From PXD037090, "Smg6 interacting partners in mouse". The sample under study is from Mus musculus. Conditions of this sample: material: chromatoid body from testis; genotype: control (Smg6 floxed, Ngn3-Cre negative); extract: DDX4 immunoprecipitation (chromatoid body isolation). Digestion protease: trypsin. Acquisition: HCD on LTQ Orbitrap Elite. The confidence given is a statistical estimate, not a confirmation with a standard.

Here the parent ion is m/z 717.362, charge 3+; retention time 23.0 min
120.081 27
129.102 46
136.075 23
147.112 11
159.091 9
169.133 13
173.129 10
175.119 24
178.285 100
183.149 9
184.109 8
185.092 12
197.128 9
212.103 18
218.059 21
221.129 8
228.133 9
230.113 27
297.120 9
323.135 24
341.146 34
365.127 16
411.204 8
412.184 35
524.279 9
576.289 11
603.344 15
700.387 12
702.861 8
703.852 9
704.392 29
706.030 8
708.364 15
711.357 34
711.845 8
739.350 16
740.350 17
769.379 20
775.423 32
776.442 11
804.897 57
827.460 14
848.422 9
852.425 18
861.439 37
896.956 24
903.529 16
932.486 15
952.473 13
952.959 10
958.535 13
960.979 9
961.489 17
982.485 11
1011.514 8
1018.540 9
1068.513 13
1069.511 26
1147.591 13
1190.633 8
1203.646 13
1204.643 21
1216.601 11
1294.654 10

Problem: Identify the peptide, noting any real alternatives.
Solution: QTQALADQFEDKATSVLER (99%)

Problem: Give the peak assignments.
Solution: 175.119 y1, 603.344 y5, 704.392 y6, 775.423 y7, 903.529 y8, 1018.540 y9, 1147.591 y10, 1294.654 y11, 769.379 y13++, 804.897 y14++, 861.439 y15++, 896.956 y16++, 960.979 y17++, 1011.514 y18++, 230.113 b2, 702.861 y12-H2O++, 852.425 y15-H2O++, 952.473 y17-NH3++, 212.103 b2-H2O, 341.146 b3-NH3, 411.204 b4-H2O, 412.184 b4-NH3, 524.279 b5-H2O, 711.357 p-H2O+++, 120.081 imm F, 961.489 y17++ M+1